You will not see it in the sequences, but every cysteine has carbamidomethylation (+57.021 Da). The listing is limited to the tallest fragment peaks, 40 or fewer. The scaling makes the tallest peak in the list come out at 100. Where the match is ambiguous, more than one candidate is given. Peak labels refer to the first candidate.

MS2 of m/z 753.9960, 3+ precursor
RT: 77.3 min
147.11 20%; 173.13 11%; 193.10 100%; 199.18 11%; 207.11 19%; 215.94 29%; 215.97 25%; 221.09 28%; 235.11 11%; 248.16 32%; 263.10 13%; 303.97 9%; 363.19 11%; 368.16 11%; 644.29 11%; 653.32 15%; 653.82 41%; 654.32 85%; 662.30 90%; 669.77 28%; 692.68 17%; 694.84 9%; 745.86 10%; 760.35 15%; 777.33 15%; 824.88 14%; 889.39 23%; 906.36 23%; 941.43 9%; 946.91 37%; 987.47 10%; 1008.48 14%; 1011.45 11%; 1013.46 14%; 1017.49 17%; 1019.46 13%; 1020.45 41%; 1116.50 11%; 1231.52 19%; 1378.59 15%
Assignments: y1 (147.11) | a2 (193.10) | b2 (221.09) | internal-FD-CO (235.11) | y2 (248.16) | internal-FD (263.10) | y3 (363.19) | b3 (368.16) | y6-H2O (644.29) | y6 (662.30) | y12++ (694.84) | y13++ (760.35) | y7 (777.33) | y14++ (824.88) | y15++ (889.39) | y8 (906.36) | y16++ (946.91) | y17-H2O++ (1011.45) | y9 (1019.46) | y17++ (1020.45)
Ranking:
* GYFDEEMNRVLEDPSDDTK (99%)
Modifications: none | Calculated monoisotopic mass: 2258.9638 Da | Mass error: +1.1 ppm | Source protein: Epiplakin 1 (EPPK1, A0A3Q1LMV9) | Organism: Bos taurus | Neutral mass: 2258.966 Da

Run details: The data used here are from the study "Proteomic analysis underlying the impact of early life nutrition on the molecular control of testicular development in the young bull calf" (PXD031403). Species: Bos taurus. Conditions of this sample: material: testes parenchyma. Protease: trypsin. How were the spectra acquired? On Q Exactive, using HCD.